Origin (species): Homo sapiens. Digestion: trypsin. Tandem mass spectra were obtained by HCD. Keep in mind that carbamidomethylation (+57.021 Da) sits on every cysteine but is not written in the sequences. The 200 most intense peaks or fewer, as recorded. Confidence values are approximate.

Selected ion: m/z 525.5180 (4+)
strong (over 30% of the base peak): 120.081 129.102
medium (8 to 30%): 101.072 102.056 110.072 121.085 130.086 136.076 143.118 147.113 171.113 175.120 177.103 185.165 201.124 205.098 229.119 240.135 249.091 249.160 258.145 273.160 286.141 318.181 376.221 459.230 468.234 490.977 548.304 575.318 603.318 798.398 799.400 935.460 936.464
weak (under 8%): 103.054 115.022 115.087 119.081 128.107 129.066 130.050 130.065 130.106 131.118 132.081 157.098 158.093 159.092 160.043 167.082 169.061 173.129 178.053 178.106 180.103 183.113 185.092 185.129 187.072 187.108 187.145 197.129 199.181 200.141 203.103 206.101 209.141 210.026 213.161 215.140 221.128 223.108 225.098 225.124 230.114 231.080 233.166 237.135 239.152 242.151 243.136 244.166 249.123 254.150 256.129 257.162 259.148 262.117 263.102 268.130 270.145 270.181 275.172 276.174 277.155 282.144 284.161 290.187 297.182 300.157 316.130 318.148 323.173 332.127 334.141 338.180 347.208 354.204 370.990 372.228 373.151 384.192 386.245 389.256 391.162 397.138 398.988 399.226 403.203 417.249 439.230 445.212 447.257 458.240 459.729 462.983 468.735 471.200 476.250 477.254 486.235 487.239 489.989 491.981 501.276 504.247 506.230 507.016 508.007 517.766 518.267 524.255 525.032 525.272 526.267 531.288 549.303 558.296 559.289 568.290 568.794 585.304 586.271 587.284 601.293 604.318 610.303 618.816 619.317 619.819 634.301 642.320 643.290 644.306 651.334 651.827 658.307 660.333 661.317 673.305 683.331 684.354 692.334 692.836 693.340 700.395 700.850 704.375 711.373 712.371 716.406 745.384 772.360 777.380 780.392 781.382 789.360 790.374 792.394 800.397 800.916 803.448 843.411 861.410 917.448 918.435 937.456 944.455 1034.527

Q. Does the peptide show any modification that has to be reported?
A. The answer is yes: oxidation on M8.

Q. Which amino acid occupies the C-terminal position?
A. Lysine, i.e. K.

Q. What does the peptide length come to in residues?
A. Peptide length = 19 residues.

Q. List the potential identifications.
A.
1. FGIVEGLM(ox)TTVHSYTATQK	99%

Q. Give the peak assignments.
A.
immonium Q: 101.072
immonium E: 102.056
immonium H: 110.072
immonium F: 120.081
immonium F 13C: 121.085
y1-H2O: 129.102
y1-NH3: 130.086
immonium Y: 136.076
internal GI-CO: 143.118
y1: 147.113
internal EG-H2O: 169.061
internal GI: 171.113
internal TV-CO: 173.129
a2: 177.103
a2 13C: 178.106
y3-NH3++: 180.103
internal TV-H2O: 183.113
internal TT-H2O: 185.092
internal IV-CO: 185.165
internal EG: 187.072
internal TV: 201.124
internal TT: 203.103
b2: 205.098
b2 13C: 206.101
internal VH-CO: 209.141
internal IV: 213.161
internal HS: 225.098
internal VE: 229.119
internal TQ: 230.114
internal M(ox)T-H2O: 231.080
internal VH: 237.135
internal M(ox)T: 249.091
y2-H2O: 257.162
y2-NH3: 258.145
y2-NH3 13C: 259.148
internal VEG-H2O: 268.130
internal GIV: 270.181
y2: 275.172
y2 13C: 276.174
internal EGL-H2O: 282.144
internal VEG: 286.141
a3: 290.187
internal EGL: 300.157
internal GLM(ox): 318.148
b3: 318.181
internal TVH: 338.180
y3: 376.221
a4: 389.256
internal GIVE: 399.226
b4: 417.249
internal TTVH: 439.230
y4: 447.257
y8-H2O++: 459.230
y8-H2O++ 13C: 459.729
y8++: 468.234
y8++ 13C: 468.735
y9++: 517.766
y9++ 13C: 518.267
y5: 548.304
y5 13C: 549.303
y10-H2O++: 559.289
y10++: 568.290
y10++ 13C: 568.794
a6: 575.318
b6-H2O: 585.304
b6: 603.318
b6 13C: 604.318
y11-NH3++: 610.303
y11++: 618.816
y11++ 13C: 619.317
y11++ 13C2: 619.819
b12++: 651.334
y12-CH4SO++: 660.333
y12-H2O++: 683.331
y12++: 692.334
y12++ 13C: 692.836
y12++ 13C2: 693.340
y6: 711.373
y6 13C: 712.371
b7: 716.406
y14-CH4SO++: 745.384
y14++: 777.380
y7-H2O: 780.392
y7-NH3: 781.382
y7: 798.398
y7 13C: 799.400
y7 13C2: 800.397
y8-H2O: 917.448
y8-NH3: 918.435
y8: 935.460
y8 13C: 936.464
y9: 1034.527